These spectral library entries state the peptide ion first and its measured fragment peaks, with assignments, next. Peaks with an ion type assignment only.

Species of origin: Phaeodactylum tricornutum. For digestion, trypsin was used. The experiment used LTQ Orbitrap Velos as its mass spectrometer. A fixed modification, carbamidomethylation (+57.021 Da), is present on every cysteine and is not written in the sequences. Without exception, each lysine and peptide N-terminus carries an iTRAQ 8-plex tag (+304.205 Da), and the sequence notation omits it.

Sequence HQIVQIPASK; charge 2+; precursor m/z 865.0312
110.071 / 15.0 = immonium H
341.219 / 14.2 = internal QIV
414.272 / 38.9 = a1
442.268 / 77.1 = b1
451.314 / 21.7 = y1
538.347 / 18.7 = y2
542.334 / 18.0 = a2
570.326 / 85.0 = b2
609.383 / 7.2 = y3
655.417 / 10.7 = a3
683.410 / 42.8 = b3
706.435 / 100.0 = y4
782.479 / 37.6 = b4
819.525 / 13.2 = y5
910.538 / 53.4 = b5
1023.627 / 18.8 = b6
Reliability: high